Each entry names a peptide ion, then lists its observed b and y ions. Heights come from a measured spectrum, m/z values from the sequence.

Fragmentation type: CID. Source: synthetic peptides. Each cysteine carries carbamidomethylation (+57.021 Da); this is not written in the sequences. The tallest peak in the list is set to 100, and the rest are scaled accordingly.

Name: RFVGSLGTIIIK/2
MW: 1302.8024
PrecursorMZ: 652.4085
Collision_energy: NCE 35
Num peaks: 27
260.1969 17 y2
304.1768 1 b2
359.2057 2 b7++
373.2809 12 y3
379.2627 1 y7++
403.2452 2 b3
409.7296 7 b8++
460.2667 3 b4
466.2716 14 b9++
486.3650 4 y4
500.8237 2 y10++
522.8137 15 b10++
547.2987 1 b5
579.3557 4 b11++
587.4127 4 y5
644.4341 48 y6
660.3828 3 b6
717.4042 7 b7
757.5182 2 y7
818.4519 30 b8
844.5502 2 y8
901.5717 3 y9
931.5359 82 b9
1000.6401 5 y10
1044.6200 100 b10
1147.7085 9 y11
1157.7041 60 b11

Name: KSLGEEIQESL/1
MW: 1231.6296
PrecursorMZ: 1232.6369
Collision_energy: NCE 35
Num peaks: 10
476.2351 3 y4
515.2824 11 b5
644.3250 24 b6
757.4091 59 b7
885.4677 44 b8
904.4258 4 y8
1014.5102 100 b9
1017.5099 12 y9
1101.5422 76 b10
1104.5419 20 y10

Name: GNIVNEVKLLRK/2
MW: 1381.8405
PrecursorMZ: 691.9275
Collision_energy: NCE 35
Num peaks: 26
285.1557 29 b3
303.2139 13 y2
384.2242 8 b4
416.2980 16 y3
427.7402 3 b8++
443.2976 3 y7++
484.2822 2 b9++
498.2671 5 b5
500.3191 21 y8++
529.3820 52 y4
540.8242 3 b10++
549.8533 40 y9++
606.3953 24 y10++
618.8748 100 b11++
657.4770 51 y5
663.4168 46 y11++
726.3781 10 b7
756.5454 51 y6
854.4730 10 b8
885.5880 32 y7
967.5571 17 b9
999.6309 86 y8
1080.6411 21 b10
1098.6993 33 y9
1211.7834 3 y10
1236.7423 6 b11

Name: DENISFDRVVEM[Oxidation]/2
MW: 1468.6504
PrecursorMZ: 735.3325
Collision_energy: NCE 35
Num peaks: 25
245.0768 4 b2
295.0958 20 y2
359.1198 14 b3
394.1642 12 y3
472.2038 15 b4
493.2327 5 y4
538.7540 2 b9++
556.2762 2 y9++
559.2358 6 b5
588.2882 4 b10++
613.2977 9 y10++
649.3338 9 y5
652.8095 9 b11++
677.8190 8 y11++
706.3043 6 b6
764.3607 16 y6
821.3312 5 b7
911.4291 22 y7
977.4323 9 b8
998.4612 66 y8
1076.5007 34 b9
1111.5452 7 y9
1175.5691 100 b10
1225.5881 3 y10
1304.6117 36 b11

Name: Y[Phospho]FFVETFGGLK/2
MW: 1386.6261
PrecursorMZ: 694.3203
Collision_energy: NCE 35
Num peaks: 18
317.2183 2 y3
374.2398 11 y4
391.1053 33 b2
499.2713 3 y9++
521.3082 15 y5
538.1738 53 b3
572.8055 2 y10++
622.3559 39 y6
637.2422 43 b4
751.3985 100 y7
766.2848 21 b5
850.4669 75 y8
867.3325 7 b6
997.5353 76 y9
1014.4009 4 b7
1071.4224 3 b8
1128.4438 1 b9
1241.5278 8 b10

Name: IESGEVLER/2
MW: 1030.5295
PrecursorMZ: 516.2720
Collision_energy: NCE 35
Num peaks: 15
175.1190 2 y1
243.1339 37 b2
304.1616 6 y2
330.1660 5 b3
387.1874 3 b4
395.2087 1 y7++
417.2456 11 y3
459.7300 2 y8++
615.2985 3 b6
645.3566 3 y5
702.3781 10 y6
728.3825 2 b7
789.4101 100 y7
857.4251 2 b8
918.4527 6 y8

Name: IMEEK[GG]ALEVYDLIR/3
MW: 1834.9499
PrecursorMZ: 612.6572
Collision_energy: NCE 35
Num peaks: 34
175.1190 1 y1
245.1318 10 b2
288.2030 12 y2
340.1923 10 y5++
374.1744 5 b3
389.7265 13 y6++
401.2871 13 y3
408.6996 2 b6++
454.2478 5 y7++
465.2417 18 b7++
503.2170 7 b4
510.7899 10 y8++
516.3140 54 y4
529.7630 27 b8++
546.3084 2 y9++
579.2972 61 b9++
660.8289 15 b10++
667.3774 6 y10++
679.3774 100 y5
718.3423 10 b11++
731.8986 10 y11++
745.3549 10 b5
774.8843 19 b12++
778.4457 43 y6
796.4199 91 y12++
816.3920 16 b6
831.4264 4 b13++
861.9402 20 y13++
907.4883 28 y7
929.4761 13 b7
1020.5724 2 y8
1058.5187 15 b8
1091.6095 1 y9
1157.5870 6 b9

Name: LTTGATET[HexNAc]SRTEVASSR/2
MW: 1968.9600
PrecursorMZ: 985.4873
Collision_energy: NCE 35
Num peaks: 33
349.1830 5 y3
373.2082 2 b4
420.2201 26 y4
444.2453 3 b5
453.2436 4 y8++
496.7596 10 y9++
519.2885 100 y5
545.2930 5 b6
648.3311 28 y6
648.8231 72 y10++
674.3356 5 b7
713.3444 7 y11++
726.3466 3 b12++
749.3788 23 y7
763.8683 11 y12++
775.8809 2 b13++
799.3868 11 y13++
811.3994 4 b14++
827.8976 30 y14++
854.9154 5 b15++
878.4214 31 y15++
898.4315 12 b16++
905.4799 7 y8
928.9453 10 y16++
1221.5957 1 b10
1296.6390 17 y10
1322.6434 6 b11
1425.6816 4 y11
1451.6860 98 b12
1550.7544 9 b13
1621.7915 16 b14
1708.8236 8 b15
1795.8556 24 b16

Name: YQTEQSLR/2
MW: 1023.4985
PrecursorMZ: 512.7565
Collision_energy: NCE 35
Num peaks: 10
175.1190 2 y1
292.1292 44 b2
375.2350 6 y3
393.1768 4 b3
431.2249 4 y7++
503.2936 22 y4
632.3362 14 y5
650.2780 2 b5
733.3839 100 y6
850.3941 2 b7

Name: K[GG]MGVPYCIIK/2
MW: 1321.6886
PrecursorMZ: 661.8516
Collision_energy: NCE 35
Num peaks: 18
260.1969 3 y2
373.2809 1 y3
374.1856 18 b2
431.2071 5 b3
530.2755 57 b4
532.2568 2 b8++
533.3116 2 y4
588.7988 2 b9++
627.3283 2 b5
696.3749 1 y5
790.3916 1 b6
793.4277 100 y6
892.4961 7 y7
949.5176 59 y8
950.4222 23 b7
1063.5063 5 b8
1080.5580 4 y9
1176.5905 5 b9